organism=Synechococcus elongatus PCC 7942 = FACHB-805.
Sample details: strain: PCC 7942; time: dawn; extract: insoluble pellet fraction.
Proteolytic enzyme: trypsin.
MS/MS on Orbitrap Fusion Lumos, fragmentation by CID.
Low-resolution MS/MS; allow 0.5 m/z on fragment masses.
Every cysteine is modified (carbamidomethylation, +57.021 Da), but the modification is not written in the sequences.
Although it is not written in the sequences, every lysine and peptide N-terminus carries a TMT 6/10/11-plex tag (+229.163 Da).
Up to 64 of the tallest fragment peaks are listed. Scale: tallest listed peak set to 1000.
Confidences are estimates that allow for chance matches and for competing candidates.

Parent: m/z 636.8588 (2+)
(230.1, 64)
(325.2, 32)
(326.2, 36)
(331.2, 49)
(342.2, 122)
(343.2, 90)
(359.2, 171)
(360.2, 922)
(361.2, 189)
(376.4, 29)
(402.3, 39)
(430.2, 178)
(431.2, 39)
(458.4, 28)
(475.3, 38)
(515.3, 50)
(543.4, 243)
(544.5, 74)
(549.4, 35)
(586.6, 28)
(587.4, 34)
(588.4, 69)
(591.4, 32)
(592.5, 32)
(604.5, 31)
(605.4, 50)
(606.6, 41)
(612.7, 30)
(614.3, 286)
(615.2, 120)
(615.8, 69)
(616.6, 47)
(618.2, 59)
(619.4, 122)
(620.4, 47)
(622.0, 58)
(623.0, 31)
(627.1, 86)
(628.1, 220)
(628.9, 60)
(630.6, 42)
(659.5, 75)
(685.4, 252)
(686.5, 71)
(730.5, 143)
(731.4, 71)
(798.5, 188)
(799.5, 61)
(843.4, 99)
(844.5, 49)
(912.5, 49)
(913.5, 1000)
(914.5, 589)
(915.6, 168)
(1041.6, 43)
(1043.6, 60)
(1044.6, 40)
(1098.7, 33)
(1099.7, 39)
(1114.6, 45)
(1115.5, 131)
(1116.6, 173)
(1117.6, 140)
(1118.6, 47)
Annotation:
y3 +QGR 360.2
y4 +D 475.3
y5 +L 588.4
y7 +AA 730.5
y8 +I 843.4
y9 +A 914.5
b1 +E 359.2
b2 +A 430.2
b3 +I 543.4
b4 +A 614.3
b5 +A 685.4
b6 +L 798.5
b7 +D 913.5
b8 +Q 1041.6
b9 +G 1098.7
y3-H2O 342.2
a1 331.2
a2 402.3
a3 515.3
precursor-H2O^2 628.1
y3 isotope 361.2
b2 isotope 431.2
b3 isotope 544.5
b4 isotope 615.2
b5 isotope 686.5
y7 isotope 731.4
b6 isotope 799.5
y8 isotope 844.5
y9 isotope 915.6
Candidate: EAIAALDQGR (confidence 99%)
Calculated mass: 1271.7037 Da | Precursor error: -0.5 ppm | Matched intensity: 73% | Neutral mass: 1271.703 Da